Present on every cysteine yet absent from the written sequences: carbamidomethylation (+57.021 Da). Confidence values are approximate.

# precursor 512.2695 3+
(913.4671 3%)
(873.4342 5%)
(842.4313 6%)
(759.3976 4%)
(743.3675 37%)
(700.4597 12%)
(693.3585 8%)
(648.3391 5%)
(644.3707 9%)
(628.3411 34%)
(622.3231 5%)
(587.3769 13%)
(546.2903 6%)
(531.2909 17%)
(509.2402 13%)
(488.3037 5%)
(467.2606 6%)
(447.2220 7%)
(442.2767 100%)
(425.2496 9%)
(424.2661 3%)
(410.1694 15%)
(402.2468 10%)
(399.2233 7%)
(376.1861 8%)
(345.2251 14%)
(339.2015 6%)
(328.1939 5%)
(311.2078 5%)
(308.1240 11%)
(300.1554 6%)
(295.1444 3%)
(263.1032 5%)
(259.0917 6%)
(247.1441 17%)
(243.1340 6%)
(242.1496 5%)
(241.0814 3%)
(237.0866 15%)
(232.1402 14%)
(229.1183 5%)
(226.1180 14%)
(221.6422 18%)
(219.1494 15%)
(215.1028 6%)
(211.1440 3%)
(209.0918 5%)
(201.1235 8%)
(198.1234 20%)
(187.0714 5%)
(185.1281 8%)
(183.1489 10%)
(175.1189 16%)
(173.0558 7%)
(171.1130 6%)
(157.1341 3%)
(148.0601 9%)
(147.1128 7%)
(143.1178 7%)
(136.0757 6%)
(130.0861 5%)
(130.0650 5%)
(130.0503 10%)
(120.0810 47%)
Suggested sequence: VFFDIAVDGEPLGR, very high
Elemental formula: C71H107N17O21
Error: +2.6 ppm
Explained intensity: 68%
Cleavages seen: 10 of 13
Observed mass: 1533.787 Da
Residues whose order the peaks leave open: V1-F2, F3-D4, G9-E10
Matched peaks: 120.0810 (F immonium); 143.1178 (int. AV-CO); 157.1341 (int. IA-CO); 171.1130 (int. AV); 173.0558 (int. DG); 175.1189 (y(1)); 183.1489 (int. PL-CO); 185.1281 (int. IA); 187.0714 (int. GE); 201.1235 (int. DI-CO); 211.1440 (int. PL); 215.1028 (int. VD); 219.1494 (a(2)); 221.6422 (y(4)++); 229.1183 (int. DI); 232.1402 (y(2)); 247.1441 (b(2)); 263.1032 (int. FD); 295.1444 (int. FF); 300.1554 (int. DIA); 328.1939 (y(3)-NH3); 345.2251 (y(3)); 376.1861 (int. FDI); 399.2233 (int. DIAV); 410.1694 (int. FFD); 424.2661 (y(4)-H2O); 425.2496 (y(4)-NH3); 442.2767 (y(4)); 447.2220 (int. FDIA); 509.2402 (b(4)); 622.3231 (b(5)); 628.3411 (y(6)); 693.3585 (b(6)); 743.3675 (y(7)); 842.4313 (y(8)); 913.4671 (y(9))

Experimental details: Material from Homo sapiens was analysed. Experimental condition: material: peripheral blood mononuclear cell nuclear extract; treatment: none (nuclear proteome); extract: nuclear extract, FASP digest; method: label-free, UPS2 spike-in. Frag. method: HCD.